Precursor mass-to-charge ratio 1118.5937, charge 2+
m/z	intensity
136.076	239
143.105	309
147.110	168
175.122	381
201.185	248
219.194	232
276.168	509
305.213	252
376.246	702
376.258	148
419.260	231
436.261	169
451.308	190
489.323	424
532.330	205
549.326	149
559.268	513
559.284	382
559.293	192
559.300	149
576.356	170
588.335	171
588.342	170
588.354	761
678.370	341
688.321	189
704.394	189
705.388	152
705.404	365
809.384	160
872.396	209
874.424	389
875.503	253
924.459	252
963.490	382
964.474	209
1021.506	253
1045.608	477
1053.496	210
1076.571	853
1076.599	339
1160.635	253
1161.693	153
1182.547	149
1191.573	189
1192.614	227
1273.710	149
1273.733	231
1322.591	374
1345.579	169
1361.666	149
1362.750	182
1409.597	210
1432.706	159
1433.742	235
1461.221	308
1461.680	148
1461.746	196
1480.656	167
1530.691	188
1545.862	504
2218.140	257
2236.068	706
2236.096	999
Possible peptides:
- (+304.21)-ALSEVAGIDLPYDSVGAVR [99%]
Elemental formula: C92[13C]7H162N25[15N]O32
From protein: NADH dehydrogenase [ubiquinone] iron-sulfur protein 1, mitochondrial (Ahy_A03g011295, A0A445DQB8)
Location: 657-675
Precursor neutral mass: 2235.173 Da
Assigned peaks:
1076.571 y10
376.246 b1
1045.608 b8
489.323 b2
874.424 y17^2+
963.490 y9
175.122 y1
705.404 b4
875.503 b6
1160.635 b9
136.076 immonium Y
1273.733 b10
1191.573 y11
576.356 b3
588.342 y6
1432.706 y14

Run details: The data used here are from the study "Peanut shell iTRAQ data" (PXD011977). Sample species: Arachis hypogaea. Recorded for this sample: run type: fraction series; material: shell; extract: high-pH reversed-phase peptide fraction; itraq channels: mixed treatment conditions. Peptides were generated by digestion with trypsin. The data come from TripleTOF 5600.